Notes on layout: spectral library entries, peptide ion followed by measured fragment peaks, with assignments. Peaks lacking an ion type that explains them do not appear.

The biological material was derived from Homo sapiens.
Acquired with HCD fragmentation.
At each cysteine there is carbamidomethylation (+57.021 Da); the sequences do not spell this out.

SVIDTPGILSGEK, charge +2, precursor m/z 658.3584
102.06 2 imm(E)
129.10 8 y(1)-H2O
130.09 3 y(1)-NH3
143.12 2 int GI-CO
147.11 8 y(1)
155.08 6 int PG
159.11 100 a(2)
171.11 2 int GI
187.11 55 b(2)
201.12 8 int LS
217.08 10 int DT
229.12 21 int ID
258.15 2 y(2)-H2O
268.17 8 int PGI
300.19 4 b(3)
330.17 11 int IDT
333.18 6 y(3)
400.73 14 y(8)²⁺
420.21 20 y(4)
442.25 8 y(9)-H2O²⁺
451.25 6 y(9)²⁺
499.76 3 y(10)-H2O²⁺
515.28 2 y(5)-H2O
533.29 18 y(5)
646.37 3 y(6)
703.40 10 y(7)
782.44 3 y(8)-H2O
800.45 65 y(8)
901.50 22 y(9)
998.51 8 y(10)-H2O
1016.52 33 y(10)
1111.59 3 y(11)-H2O
1129.61 19 y(11)
Conf.: 99%

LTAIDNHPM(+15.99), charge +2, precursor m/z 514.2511
110.07 21 imm(H)
145.10 19 int TA-CO
157.13 24 int AI-CO
166.06 6 y(1)
173.09 19 int TA
185.13 5 int AI
187.15 83 a(2)
197.13 69 b(2)-H2O
199.11 4 y(2)-CH4SO
215.14 54 b(2)
229.12 6 int ID
263.11 69 y(2)
268.17 43 b(3)-H2O
286.18 8 b(3)
367.14 23 int DNH
371.67 15 y(6)²⁺
400.17 7 y(3)
450.22 5 y(4)-CH4SO
480.22 15 int IDNH
565.24 6 y(5)-CH4SO
629.24 69 y(5)
678.33 6 y(6)-CH4SO
742.32 56 y(6)
749.36 44 y(7)-CH4SO
813.36 100 y(7)
914.42 33 y(8)
Conf.: 99%

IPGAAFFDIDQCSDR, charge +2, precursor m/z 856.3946
101.07 6 imm(Q)
120.08 46 imm(F)
127.09 5 int PG-CO
155.08 41 int PG
175.12 78 y(1)
183.15 24 a(2)
201.12 37 int DI-CO
211.15 20 b(2)
226.12 81 int PGA
229.12 16 int DI
268.17 17 b(3)
297.16 76 int PGAA
311.21 16 a(4)
339.20 15 b(4)
382.25 10 a(5)
410.24 11 b(5)
444.22 34 int PGAAF
537.21 13 y(4)
591.29 12 int PGAAFF
665.27 45 y(5)
780.29 28 y(6)
799.85 54 y(14)²⁺
893.38 49 y(7)
1008.41 57 y(8)
1155.48 100 y(9)
1302.55 76 y(10)
1373.58 46 y(11)
1444.61 13 y(12)
1501.64 46 y(13)
1598.70 11 y(14)
Conf.: 99%